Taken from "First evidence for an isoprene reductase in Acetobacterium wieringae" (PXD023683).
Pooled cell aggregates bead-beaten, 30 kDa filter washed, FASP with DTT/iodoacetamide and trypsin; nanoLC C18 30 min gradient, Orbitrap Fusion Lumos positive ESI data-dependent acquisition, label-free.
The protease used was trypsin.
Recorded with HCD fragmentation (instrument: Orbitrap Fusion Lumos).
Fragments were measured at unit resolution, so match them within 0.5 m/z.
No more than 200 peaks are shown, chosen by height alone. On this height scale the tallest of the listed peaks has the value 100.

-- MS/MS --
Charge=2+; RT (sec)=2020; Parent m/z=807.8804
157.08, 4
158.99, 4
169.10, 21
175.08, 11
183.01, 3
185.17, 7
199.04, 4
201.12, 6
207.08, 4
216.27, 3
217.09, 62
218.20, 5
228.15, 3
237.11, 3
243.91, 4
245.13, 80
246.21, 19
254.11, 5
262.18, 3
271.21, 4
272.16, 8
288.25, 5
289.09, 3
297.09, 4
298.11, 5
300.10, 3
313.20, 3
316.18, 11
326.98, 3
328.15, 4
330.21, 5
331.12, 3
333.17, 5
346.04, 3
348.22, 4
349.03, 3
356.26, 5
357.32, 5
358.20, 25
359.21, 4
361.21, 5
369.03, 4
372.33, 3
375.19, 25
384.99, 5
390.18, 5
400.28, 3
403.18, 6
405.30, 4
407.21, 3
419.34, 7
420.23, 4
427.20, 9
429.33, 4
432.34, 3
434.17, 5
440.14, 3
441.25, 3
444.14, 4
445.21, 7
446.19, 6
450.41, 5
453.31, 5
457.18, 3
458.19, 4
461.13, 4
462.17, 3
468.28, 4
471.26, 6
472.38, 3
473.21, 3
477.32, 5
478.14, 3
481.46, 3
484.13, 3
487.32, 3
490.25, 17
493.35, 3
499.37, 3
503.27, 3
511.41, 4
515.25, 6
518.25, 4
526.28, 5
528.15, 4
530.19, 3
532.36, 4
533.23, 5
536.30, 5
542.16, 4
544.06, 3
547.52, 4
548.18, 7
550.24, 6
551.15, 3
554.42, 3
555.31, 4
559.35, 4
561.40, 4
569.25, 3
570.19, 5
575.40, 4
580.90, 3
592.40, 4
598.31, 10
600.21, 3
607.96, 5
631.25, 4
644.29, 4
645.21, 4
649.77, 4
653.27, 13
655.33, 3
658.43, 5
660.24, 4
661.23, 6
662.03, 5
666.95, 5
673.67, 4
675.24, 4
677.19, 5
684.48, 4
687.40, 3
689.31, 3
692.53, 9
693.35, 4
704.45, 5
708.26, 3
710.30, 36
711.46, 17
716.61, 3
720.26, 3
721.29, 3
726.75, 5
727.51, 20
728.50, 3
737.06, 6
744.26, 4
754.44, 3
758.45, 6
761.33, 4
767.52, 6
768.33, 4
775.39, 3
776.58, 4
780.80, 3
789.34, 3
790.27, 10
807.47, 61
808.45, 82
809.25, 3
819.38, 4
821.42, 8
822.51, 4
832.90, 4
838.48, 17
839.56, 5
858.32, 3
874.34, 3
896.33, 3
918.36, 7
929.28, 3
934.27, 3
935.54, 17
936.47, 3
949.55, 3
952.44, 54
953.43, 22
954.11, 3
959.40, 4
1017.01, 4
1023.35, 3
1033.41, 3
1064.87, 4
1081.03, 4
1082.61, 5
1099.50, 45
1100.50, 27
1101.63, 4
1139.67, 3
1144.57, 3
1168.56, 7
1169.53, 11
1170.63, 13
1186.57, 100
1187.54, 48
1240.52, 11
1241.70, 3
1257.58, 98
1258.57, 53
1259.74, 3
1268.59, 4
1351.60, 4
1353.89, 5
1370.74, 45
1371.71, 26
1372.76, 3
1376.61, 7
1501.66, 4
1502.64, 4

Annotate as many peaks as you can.
y1 (175.08), y2 (246.21), y3 (375.19), y4 (490.25), y5 (653.27), y6 (710.30), y7 (838.48), y8 (952.44), y9 (1099.50), y10 (1186.57), y11 (1257.58), y12 (1370.74), y13 (1501.66), b2 (245.13), b3 (358.20), b4 (429.33), y1-H2O (157.08), y7-NH3 (821.42), y10-H2O (1168.56), y10-NH3 (1169.53), b12-H2O (1351.60), a2 (217.09), a3 (330.21), b11 or y11-NH3 (1240.52), b3 M+1 (359.21), y6 M+1 (711.46), y7-NH3 M+1 (822.51), y7 M+1 (839.56), y8 M+1 (953.43), y9 M+1 (1100.50), y10 M+1 (1187.54), y11 M+1 (1258.57), y12 M+1 (1371.71), y13 M+1 (1502.64)

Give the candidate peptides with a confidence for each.
1. IMIASFNQGYDEAR [99%]

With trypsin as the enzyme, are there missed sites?
No missed sites.

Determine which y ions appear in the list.
y1, y2, y3, y4, y5, y6, y7, y8, y9, y10, y11, y12 and y13.

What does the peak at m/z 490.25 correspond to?
The ion observed at m/z 490.25 is y4. It represents the last 4 residues (DEAR), charge 1+.